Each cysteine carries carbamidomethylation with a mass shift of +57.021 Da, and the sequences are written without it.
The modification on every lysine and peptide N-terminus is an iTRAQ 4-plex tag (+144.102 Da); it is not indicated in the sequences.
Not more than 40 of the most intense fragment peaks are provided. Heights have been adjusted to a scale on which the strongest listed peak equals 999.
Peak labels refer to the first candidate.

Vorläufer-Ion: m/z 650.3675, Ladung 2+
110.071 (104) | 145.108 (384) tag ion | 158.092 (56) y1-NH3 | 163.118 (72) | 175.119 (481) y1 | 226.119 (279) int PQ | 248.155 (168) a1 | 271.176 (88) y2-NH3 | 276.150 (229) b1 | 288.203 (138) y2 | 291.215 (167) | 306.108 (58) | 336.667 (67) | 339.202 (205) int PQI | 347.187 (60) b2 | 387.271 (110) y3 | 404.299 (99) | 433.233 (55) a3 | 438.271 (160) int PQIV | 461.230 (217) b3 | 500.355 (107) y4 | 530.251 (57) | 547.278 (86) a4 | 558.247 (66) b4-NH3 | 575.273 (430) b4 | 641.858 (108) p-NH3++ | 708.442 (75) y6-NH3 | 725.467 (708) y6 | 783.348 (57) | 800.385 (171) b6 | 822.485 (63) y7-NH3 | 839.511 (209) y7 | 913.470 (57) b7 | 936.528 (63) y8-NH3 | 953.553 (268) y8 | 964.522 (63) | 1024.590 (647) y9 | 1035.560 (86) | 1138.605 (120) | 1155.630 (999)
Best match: MANNPQIVIR
Conf.: 99%
PTMs: only the fixed ones | Calculated mass: 1298.7251 Da | Precursor error: -3.6 ppm | Share of listed intensity explained: 74% | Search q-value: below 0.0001 | Taxon: Mus musculus | Precursor neutral mass: 1298.720 Da | Order not fixed by the main ion series: P5-Q6

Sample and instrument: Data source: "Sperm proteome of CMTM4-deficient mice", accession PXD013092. Species: Mus musculus. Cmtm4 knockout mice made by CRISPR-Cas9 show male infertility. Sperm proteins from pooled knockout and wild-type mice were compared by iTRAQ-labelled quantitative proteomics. Conditions of this sample: material: sperm; itraq mix: Cmtm4 knockout and wild type. The enzyme used for digestion was trypsin. The mass spectrometer was Q Exactive.